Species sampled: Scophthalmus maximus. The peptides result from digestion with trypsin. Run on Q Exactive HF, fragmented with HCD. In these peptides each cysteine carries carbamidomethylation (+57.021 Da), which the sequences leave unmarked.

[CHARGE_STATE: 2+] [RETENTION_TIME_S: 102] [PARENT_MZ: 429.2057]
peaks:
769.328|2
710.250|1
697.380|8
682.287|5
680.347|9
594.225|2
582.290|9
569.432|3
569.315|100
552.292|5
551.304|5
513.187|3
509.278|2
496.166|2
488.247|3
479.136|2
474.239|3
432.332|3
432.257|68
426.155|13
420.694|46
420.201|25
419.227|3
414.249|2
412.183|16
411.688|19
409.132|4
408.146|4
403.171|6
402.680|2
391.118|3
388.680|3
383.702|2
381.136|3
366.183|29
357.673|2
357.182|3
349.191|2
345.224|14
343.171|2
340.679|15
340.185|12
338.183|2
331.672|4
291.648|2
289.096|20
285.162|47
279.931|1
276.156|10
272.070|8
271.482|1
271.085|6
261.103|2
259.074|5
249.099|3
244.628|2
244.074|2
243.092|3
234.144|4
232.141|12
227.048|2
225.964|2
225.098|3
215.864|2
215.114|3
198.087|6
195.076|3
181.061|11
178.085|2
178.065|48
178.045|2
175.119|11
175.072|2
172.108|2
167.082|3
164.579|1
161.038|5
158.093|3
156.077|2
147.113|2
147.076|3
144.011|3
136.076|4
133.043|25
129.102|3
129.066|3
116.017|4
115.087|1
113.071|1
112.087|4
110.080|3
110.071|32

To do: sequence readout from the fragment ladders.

From precursor m/z 429.2057 and charge 2+, the neutral mass comes to 856.397 Da.

y series (read from the C-terminus; start 19.018, water plus a proton):
y1 175.119: +156.101 = R
y2 232.141: +57.022 = G
y3 345.224: +113.083 = L/I
y4 432.257: +87.033 = S
y5 569.315: +137.058 = H
y6 697.380: +128.065 = Q
Gap from the last y ion to MH+: 160.02 = C(+57.02)

b series, read from the N-terminus, starting from a proton (1.007):
b2 289.096: +288.089 = possibly C(+57.02) + Q
b3 426.155: +137.059 = H
b4 513.187: +87.032 = S
End of the b ladder to MH+ - H2O: 326.21 = a stretch that the mass alone does not identify

Match: CQHSLGR, calculated mass 856.397 Da. The steps do not tell L from I, so the letters chosen there are not shown by the ladders.

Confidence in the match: 99%
Assigned peaks:
m/z 110.071: imm H
m/z 112.087: imm R-NH3
m/z 133.043: a1
m/z 158.093: y1-NH3
m/z 175.119: y1
m/z 215.114: y2-NH3
m/z 225.098: int. HS
m/z 232.141: y2
m/z 261.103: a2
m/z 271.085: b2-H2O
m/z 272.070: b2-NH3
m/z 276.156: y5-H2O 2+
m/z 285.162: y5 2+
m/z 289.096: b2
m/z 338.183: int. HSL
m/z 340.185: y6-H2O 2+
m/z 340.679: y6-NH3 2+
m/z 345.224: y3
m/z 349.191: y6 2+
m/z 408.146: b3-H2O
m/z 409.132: b3-NH3
m/z 414.249: y4-H2O
m/z 420.201: p-H2O 2+
m/z 420.694: p-NH3 2+
m/z 426.155: b3
m/z 432.257: y4
m/z 496.166: b4-NH3
m/z 513.187: b4
m/z 551.304: y5-H2O
m/z 552.292: y5-NH3
m/z 569.315: y5
m/z 680.347: y6-NH3
m/z 697.380: y6